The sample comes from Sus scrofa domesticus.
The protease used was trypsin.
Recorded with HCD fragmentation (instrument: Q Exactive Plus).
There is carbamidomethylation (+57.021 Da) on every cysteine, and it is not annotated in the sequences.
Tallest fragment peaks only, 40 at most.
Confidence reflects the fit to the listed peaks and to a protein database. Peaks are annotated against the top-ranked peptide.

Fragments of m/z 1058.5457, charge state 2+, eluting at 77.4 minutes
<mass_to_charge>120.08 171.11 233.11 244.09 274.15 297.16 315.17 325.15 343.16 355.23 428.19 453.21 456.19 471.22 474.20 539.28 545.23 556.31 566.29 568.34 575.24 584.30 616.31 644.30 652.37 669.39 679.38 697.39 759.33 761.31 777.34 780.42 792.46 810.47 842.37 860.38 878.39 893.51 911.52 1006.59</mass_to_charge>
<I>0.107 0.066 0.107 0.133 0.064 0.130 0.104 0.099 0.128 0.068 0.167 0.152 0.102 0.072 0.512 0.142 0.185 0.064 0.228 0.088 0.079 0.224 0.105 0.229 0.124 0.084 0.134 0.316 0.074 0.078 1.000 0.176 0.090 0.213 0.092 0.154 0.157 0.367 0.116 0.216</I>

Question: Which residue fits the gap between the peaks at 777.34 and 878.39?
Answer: The residue matching the gap of 101.05 is threonine (T), residue mass 101.05.

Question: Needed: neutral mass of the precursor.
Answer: In daltons, 2115.077, from (m/z − 1.00728) × 2.

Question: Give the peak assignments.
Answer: 233.11 = y2 +VD, 777.34 = y8, 878.39 = y9 +T, 244.09 = b3 +EGG, 343.16 = b4 +V, 471.22 = b5 +Q, 584.30 = b6 +L, 697.39 = b7 +L, 810.47 = b8 +L, 911.52 = b9 +T, 759.33 = y8-H2O, 860.38 = y9-H2O, 325.15 = b4-H2O, 453.21 = b5-H2O, 566.29 = b6-H2O, 679.38 = b7-H2O, 792.46 = b8-H2O, 893.51 = b9-H2O, 1006.59 = b10-H2O, 315.17 = a4, 556.31 = a6, 669.39 = a7, 171.11 = internal-AV, 355.23 = internal-QLL, 474.20 = internal-PGFGD, 545.23 = internal-PGFGDA, 120.08 = imm(F)

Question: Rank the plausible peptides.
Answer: EGGVQLLLTIVDTPGFGDAVD
ID confidence: almost certain

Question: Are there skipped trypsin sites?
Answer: Missed cleavages: none.

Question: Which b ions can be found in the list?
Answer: b3, b4, b5, b6, b7, b8 and b9.